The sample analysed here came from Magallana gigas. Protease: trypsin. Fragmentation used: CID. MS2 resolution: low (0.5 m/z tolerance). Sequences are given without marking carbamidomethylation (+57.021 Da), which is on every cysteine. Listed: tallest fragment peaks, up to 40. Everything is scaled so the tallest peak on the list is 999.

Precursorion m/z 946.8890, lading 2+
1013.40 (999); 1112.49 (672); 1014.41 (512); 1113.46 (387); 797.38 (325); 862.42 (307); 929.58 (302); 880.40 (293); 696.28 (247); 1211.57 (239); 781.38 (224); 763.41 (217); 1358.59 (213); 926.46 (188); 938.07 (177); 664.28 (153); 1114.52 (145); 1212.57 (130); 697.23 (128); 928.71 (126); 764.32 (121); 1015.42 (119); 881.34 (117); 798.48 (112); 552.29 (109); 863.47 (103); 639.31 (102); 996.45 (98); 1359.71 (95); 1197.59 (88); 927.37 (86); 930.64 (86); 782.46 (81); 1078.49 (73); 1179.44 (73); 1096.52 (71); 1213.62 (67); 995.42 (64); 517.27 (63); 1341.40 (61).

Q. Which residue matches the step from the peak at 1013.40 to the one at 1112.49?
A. The two peaks differ by 99.09; this matches valine (V), residue mass 99.07.

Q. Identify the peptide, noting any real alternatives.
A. SCGTEFVVSETGSCMNK - 90%

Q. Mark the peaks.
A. 517.27 [b5-H2O] | 552.29 [y4] | 639.31 [y5] | 664.28 [b6-H2O] | 696.28 [y6] | 697.23 [y6 iso1] | 763.41 [b7-H2O] | 764.32 [b7-H2O iso1] | 781.38 [b7] | 782.46 [b7 iso1] | 797.38 [y7] | 798.48 [y7 iso1] | 862.42 [b8-H2O] | 863.47 [b8-H2O iso1] | 880.40 [b8] | 881.34 [b8 iso1] | 926.46 [y8] | 927.37 [y8 iso1] | 938.07 [p-H2O²⁺] | 995.42 [y9-H2O] | 996.45 [y9-NH3] | 1013.40 [y9] | 1014.41 [y9 iso1] | 1078.49 [b10-H2O] | 1096.52 [b10] | 1112.49 [y10] | 1113.46 [y10 iso1] | 1179.44 [b11-H2O] | 1197.59 [b11] | 1211.57 [y11] | 1212.57 [y11 iso1] | 1341.40 [b13] | 1358.59 [y12] | 1359.71 [y12 iso1]

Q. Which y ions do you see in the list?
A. y4, y5, y6, y7, y8, y9, y10, y11 and y12.

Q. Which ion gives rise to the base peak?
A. The peak at m/z 1013.40 comes from y9, that is, the last 9 residues (SETGSCMNK), charge 1+.

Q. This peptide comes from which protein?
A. ZP domain-containing protein (A0A8W8M1E1), residues 80 to 96.